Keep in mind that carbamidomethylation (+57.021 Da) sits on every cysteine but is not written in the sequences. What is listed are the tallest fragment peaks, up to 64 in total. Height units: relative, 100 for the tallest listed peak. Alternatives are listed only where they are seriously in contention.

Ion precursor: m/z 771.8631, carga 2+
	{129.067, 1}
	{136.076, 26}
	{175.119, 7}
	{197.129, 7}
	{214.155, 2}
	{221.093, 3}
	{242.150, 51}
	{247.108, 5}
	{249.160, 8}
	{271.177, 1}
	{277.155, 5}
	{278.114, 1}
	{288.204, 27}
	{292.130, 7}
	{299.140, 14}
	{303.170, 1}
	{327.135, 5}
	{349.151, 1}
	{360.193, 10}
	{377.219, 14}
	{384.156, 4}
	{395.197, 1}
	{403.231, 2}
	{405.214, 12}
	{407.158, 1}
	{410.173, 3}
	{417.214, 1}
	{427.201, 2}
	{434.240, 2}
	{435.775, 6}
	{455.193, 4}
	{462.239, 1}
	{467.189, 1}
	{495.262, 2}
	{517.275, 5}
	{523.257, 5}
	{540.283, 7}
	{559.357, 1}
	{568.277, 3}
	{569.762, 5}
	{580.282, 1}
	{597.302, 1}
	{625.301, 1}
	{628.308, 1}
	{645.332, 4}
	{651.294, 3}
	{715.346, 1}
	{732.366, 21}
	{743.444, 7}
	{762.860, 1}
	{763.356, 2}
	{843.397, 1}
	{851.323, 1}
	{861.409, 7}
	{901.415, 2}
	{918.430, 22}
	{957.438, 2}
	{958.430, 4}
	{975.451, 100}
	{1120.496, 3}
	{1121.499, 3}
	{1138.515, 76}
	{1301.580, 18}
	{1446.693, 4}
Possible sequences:
1. GALYYGGESQNDLR (very high, 99%)
Modifications: none; Molecular formula: C66H99N19O24; Monoisotopic mass: 1541.7110 Da; Intensity explained: 86%; Backbone bonds with an ion: 12 of 13; Protein match: Transmembrane protease serine 11A (TMPRSS11A, Q6ZMR5); Protein positions: 312-325; Residues whose order the peaks leave open: G1-A2
Assigned peaks: 129.07 b2, 136.08 imm. Y, 175.12 y1, 214.16 a3, 221.09 internal YG, 242.15 b3, 249.16 internal LY-CO, 271.18 y2-NH3, 277.16 internal LY, 278.11 internal YGG, 288.20 y2, 299.14 internal YY-CO, 327.14 internal YY, 377.22 a4, 384.16 internal YYG, 403.23 y3, 405.21 b4, 407.16 internal YGGE, 517.28 y4, 540.28 a5, 568.28 b5, 569.76 y10++, 597.30 a6, 625.30 b6, 628.31 y5-NH3, 645.33 y5, 651.29 y11++, 715.35 y6-NH3, 732.37 y6, 762.86 precursor-H2O++, 763.36 precursor-NH3++, 843.40 y7-H2O, 861.41 y7, 918.43 y8, 957.44 y9-H2O, 958.43 y9-NH3, 975.45 y9, 1120.50 y10-H2O, 1121.50 y10-NH3, 1138.52 y10, 1301.58 y11

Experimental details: Sample organism: Homo sapiens. Fragmentation method: HCD.